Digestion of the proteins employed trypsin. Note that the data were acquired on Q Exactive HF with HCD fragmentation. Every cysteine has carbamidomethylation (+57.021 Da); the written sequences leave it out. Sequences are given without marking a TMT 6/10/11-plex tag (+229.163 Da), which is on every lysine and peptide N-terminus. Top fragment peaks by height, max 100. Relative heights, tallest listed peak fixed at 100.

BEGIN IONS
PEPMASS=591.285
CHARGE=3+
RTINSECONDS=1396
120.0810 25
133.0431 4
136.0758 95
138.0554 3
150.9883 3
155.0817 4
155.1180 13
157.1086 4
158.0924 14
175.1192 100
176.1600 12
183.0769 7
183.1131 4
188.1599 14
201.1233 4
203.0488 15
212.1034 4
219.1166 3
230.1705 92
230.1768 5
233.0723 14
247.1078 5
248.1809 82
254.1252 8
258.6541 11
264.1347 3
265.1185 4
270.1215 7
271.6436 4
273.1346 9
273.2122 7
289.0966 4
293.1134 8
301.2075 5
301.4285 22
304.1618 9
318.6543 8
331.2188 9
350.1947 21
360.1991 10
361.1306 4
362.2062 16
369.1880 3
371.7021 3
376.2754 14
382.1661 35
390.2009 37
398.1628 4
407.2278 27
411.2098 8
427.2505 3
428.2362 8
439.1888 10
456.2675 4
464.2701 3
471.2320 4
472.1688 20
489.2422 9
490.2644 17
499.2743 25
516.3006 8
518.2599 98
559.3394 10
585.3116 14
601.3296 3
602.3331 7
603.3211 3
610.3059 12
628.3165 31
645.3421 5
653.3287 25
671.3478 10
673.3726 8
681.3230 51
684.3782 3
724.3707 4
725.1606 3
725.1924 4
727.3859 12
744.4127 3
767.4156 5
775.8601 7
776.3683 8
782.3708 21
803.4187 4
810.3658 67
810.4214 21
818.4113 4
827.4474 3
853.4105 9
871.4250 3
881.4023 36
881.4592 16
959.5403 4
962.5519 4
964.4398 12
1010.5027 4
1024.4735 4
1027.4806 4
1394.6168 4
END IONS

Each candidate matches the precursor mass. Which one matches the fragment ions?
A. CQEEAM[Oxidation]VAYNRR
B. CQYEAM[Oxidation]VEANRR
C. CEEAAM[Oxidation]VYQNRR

CQYEAM[Oxidation]VEANRR, candidate B. Counting the matched b and y ions gives 4 for A, 11 for B and 3 for C.

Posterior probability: 99%
Annotation: 175.1192 = y1 +R, 331.2188 = y2 +R, 516.3006 = y4 +AN, 258.6541 = y4^2, 645.3421 = y5 +E, 744.4127 = y6 +V, 390.2009 = b1 +C, 518.2599 = b2 +Q, 681.3230 = b3 +Y, 810.3658 = b4 +E, 881.4023 = b5 +A, 157.1086 = y1-H2O, 158.0924 = y1-NH3, 427.2505 = y3-H2O, 428.2362 = y3-NH3, 499.2743 = y4-NH3, 628.3165 = y5-NH3, 727.3859 = y6-NH3, 827.4474 = y7-CH4SO, 964.4398 = b6-CH4SO, 362.2062 = a1, 490.2644 = a2, 653.3287 = a3, 782.3708 = a4, 853.4105 = a5, 265.1185 = internal YE-CO, 293.1134 = internal YE, 471.2320 = internal EANR, 133.0431 = imm C(cam), 136.0758 = imm Y, 230.1705 = whole tag